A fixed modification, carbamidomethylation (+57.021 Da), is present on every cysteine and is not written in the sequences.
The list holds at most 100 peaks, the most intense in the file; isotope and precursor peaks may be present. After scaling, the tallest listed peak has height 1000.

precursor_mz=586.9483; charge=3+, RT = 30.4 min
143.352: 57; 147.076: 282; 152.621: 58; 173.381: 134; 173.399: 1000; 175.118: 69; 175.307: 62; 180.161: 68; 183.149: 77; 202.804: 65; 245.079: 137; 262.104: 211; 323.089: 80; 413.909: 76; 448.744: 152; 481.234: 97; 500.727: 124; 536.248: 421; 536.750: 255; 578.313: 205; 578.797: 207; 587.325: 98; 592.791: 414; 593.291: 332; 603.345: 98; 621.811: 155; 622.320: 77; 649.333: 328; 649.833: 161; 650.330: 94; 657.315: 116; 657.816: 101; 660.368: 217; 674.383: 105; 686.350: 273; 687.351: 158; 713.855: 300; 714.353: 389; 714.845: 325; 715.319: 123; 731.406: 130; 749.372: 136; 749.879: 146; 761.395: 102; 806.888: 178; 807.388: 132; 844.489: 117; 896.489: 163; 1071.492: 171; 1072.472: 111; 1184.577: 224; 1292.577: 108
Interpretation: IAHDTDRDFILEADQ
Posterior probability: 0.90
Modifications: none; Molecular formula: C75H115N21O28; Theoretical neutral mass: 1757.8220 Da; Share of listed intensity explained: 46%; Backbone bonds with an ion: 6 of 14; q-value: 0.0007; Protein: ATP-dependent Clp protease proteolytic subunit (clpP, A0A0D8FXX7); Organism: Ferrimicrobium acidiphilum; Observed mass: 1757.823 Da; Specificity: one end was not made by the enzyme; Stretches of unproven order: I1-F9
Annotation: 147.076 [y1], 245.079 [y2-NH3], 262.104 [y2], 536.248 [b9^2], 536.750 [b9^2 iso1], 592.791 [b10^2], 593.291 [b10^2 iso1], 649.333 [b11^2], 649.833 [b11^2 iso1], 650.330 [b11^2 iso2], 713.855 [b12^2], 714.353 [b12^2 iso1], 749.372 [b13^2], 749.879 [b13^2 iso1], 806.888 [b14^2], 807.388 [b14^2 iso1], 1071.492 [b9], 1184.577 [b10]

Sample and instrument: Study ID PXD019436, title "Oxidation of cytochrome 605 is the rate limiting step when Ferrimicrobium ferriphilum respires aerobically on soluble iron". Source species: Ferrimicrobium acidiphilum DSM 19497. Experimental condition: run type: fraction series; strain: DSM 19497; material: cells; fraction: basic reverse phase fraction 04. enzyme=trypsin. Which instrument and fragmentation? Orbitrap Fusion and HCD.